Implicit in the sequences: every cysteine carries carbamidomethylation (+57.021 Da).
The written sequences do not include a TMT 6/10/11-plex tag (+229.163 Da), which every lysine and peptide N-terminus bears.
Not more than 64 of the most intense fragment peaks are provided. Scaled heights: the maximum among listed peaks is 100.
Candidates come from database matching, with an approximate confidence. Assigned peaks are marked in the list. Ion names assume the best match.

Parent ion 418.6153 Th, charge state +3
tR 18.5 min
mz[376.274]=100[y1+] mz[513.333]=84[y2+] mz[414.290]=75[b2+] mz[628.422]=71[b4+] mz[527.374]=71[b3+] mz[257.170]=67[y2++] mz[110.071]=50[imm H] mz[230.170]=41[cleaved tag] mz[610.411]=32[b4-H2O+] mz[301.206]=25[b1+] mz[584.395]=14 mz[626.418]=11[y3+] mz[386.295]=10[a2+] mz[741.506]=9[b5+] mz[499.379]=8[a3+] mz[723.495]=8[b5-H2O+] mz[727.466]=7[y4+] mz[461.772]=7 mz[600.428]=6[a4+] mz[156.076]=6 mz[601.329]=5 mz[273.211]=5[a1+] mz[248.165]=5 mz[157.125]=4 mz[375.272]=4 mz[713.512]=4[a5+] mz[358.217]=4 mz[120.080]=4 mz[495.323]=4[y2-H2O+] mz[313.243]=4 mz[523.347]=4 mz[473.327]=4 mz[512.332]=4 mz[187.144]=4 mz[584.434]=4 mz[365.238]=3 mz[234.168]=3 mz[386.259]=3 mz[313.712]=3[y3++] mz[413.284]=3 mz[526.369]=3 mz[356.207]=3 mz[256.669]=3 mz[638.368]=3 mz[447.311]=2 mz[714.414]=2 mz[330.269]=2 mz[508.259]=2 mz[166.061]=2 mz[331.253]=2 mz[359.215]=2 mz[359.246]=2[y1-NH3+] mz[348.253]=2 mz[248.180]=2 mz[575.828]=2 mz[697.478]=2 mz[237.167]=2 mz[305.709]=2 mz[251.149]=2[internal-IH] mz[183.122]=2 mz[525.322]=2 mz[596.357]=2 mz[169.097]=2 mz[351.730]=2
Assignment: ALITIHK - 99%
Theoretical neutral mass: 1252.8273 Da
Error: -2.6 ppm
Share of listed intensity explained: 84%
Backbone bonds with an ion: 6 of 6
From protein: Uncharacterized protein (CTHT_0011900, G0S106)
Residues: 71-77
Organism: Chaetomium thermophilum
Measured neutral mass: 1252.824 Da
Order taken from the database: none

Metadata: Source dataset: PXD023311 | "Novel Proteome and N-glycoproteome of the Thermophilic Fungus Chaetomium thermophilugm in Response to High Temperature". Organism of origin: Thermochaetoides thermophila. Conditions of this sample: strain: CGMCC 3.17990; material: mycelium; medium: CCM medium; time: 3 days growth; temperature: 30, 50 and 55 °C mixed in one TMT set; fraction: 12. The digesting enzyme was trypsin. Recorded with HCD fragmentation (instrument: Q Exactive Plus).